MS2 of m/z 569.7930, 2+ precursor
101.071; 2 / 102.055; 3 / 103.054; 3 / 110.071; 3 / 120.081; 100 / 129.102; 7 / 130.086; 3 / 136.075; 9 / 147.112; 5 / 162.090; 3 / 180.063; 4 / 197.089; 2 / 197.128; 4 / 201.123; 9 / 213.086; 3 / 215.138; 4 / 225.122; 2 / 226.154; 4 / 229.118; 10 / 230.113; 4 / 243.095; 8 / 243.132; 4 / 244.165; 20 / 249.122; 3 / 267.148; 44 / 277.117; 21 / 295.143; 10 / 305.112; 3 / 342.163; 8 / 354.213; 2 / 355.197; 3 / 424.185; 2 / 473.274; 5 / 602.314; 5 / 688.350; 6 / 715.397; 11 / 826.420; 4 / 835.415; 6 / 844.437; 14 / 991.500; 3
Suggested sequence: FFELETQPK
Estimated confidence: very strong
Modified residues: none; Elemental formula: C54H79N11O16; Theoretical neutral mass: 1137.5706 Da; Error: +0.7 ppm; Matched intensity: 77%; Bond coverage: 7 of 8; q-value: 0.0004; Protein: Glutathione reductase (DASC09_037590, A0AAV5QPT3); Residues: 172-180; Order not fixed by the main ion series: T6-Q7
Ion assignments: Q immonium = 101.071; E immonium = 102.055; F immonium = 120.081; y1-H2O = 129.102; y1-NH3 = 130.086; y1 = 147.112; EL-CO internal = 215.138; EL-H2O internal = 225.122; y2-H2O = 226.154; TQ internal = 230.113; EL internal = 243.132; y2 = 244.165; FE-CO internal = 249.122; a2 = 267.148; FE internal = 277.117; b2 = 295.143; y3-H2O = 354.213; y3-NH3 = 355.197; b3 = 424.185; y4 = 473.274; y5 = 602.314; y6 = 715.397; y7 = 844.437; y8 = 991.500

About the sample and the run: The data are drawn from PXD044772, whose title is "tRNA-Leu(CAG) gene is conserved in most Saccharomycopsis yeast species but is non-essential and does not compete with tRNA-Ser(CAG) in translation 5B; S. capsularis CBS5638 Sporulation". The sample originates from Saccharomycopsis capsularis. Proteolysis was carried out with trypsin. These spectra were measured on Q Exactive. Fragment m/z values are singly charged equivalents where a charge could be assigned, and as recorded otherwise.